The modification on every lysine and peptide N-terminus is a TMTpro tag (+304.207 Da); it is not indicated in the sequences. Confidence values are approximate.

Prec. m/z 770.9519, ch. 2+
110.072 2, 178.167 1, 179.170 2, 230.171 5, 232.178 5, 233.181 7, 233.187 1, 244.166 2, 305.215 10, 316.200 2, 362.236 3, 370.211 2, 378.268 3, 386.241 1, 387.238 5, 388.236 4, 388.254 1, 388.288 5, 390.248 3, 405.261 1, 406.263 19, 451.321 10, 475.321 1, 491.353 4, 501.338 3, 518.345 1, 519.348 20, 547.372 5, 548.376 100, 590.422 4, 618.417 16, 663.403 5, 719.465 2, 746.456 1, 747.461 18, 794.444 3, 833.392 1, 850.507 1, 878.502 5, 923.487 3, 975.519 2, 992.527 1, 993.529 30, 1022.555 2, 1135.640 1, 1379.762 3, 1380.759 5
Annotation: 451.321 [y1+ +K]; 548.376 [y2+ +P]; 663.403 [y3+ +D]; 794.444 [y4+ +M]; 923.487 [y5+ +E]; 1022.555 [y6+ +V]; 1135.640 [y7+ +L]; 406.263 [b1+ +T]; 519.348 [b2+ +L]; 618.417 [b3+ +V]; 747.461 [b4+ +E]; 878.502 [b5+ +M]; 993.529 [b6+ +D]; 501.338 [b2-H2O+]; 975.519 [b6-H2O+]; 378.268 [a1+]; 491.353 [a2+]; 590.422 [a3+]; 719.465 [a4+]; 850.507 [a5+]; 305.215 [whole tag]
Suggested sequence: TLVEMDPK
Posterior probability: 99%
Mass error: +4.2 ppm | Share of listed intensity explained: 78% | Cleavages seen: 7 of 7 | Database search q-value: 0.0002 | Organism: Mus musculus | Order not fixed by the main ion series: none

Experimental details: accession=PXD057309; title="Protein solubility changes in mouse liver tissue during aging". Origin (species): Mus musculus. Conditions of this sample: run type: fraction series; material: liver; fraction: 40. The digestion used trypsin. How were the spectra acquired? On Orbitrap Exploris 480, using HCD.